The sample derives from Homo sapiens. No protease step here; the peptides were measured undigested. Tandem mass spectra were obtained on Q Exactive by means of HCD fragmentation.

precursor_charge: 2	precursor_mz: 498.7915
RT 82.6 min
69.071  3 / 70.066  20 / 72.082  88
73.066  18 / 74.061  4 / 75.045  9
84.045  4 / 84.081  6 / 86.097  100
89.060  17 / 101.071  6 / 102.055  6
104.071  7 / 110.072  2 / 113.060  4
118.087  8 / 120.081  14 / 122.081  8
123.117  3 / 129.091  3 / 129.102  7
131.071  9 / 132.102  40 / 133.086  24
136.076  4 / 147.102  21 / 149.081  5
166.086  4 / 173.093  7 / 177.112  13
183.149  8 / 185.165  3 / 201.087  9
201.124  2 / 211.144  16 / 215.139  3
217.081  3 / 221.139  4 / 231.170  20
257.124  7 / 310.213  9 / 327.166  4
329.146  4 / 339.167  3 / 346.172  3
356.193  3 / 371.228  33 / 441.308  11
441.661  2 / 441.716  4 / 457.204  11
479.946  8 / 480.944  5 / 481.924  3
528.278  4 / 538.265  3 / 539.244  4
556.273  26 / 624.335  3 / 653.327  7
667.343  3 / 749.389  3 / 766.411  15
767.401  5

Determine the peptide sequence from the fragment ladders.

For the precursor at m/z 498.7915 in charge state 2+, the neutral mass is 995.568 Da.

y series, read from the C-terminus, beginning at water plus a proton (19.018):
y1 132.102: +113.084 = L/I
y2 231.170: +99.068 = V
y4 441.308: +210.138 = tentatively L/I + P, order unknown
From the last y ion up to MH+: 555.27 = an unresolved gap

b series (read from the N-terminus; start 1.007, a proton):
b2 201.087: +200.080 = tentatively A + E, or C + P, order unknown
b3 329.146: +128.059 = Q
b4 457.204: +128.058 = Q
b5 556.273: +99.069 = V
b6 653.327: +97.054 = P
b7 766.411: +113.084 = L/I
Step from the last b ion to MH+ less water: 212.15 = tentatively L/I + V, order unknown

These singly charged ions give only part of the sequence: <200.080>QQVPLVL. L stands for leucine or isoleucine, which have the same mass.

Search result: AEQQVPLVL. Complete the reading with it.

AE weighs 200.080, for the gap of 200.080.
The peptide's calculated mass is 995.565 Da.

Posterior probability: 0.99
Annotated peaks: [(132.102, "y1"), (231.170, "y2"), (441.308, "y4"), (201.087, "b2"), (329.146, "b3"), (457.204, "b4"), (556.273, "b5"), (653.327, "b6"), (766.411, "b7"), (538.265, "b5-H2O"), (539.244, "b5-NH3"), (749.389, "b7-NH3"), (173.093, "a2"), (528.278, "a5"), (183.149, "int(PL-CO)"), (211.144, "int(PL)"), (257.124, "int(QQ)"), (310.213, "int(VPL)"), (356.193, "int(QQV)"), (70.066, "imm P"), (72.082, "imm V"), (84.045, "imm E-H2O"), (86.097, "imm L/I"), (101.071, "imm Q"), (102.055, "imm E")]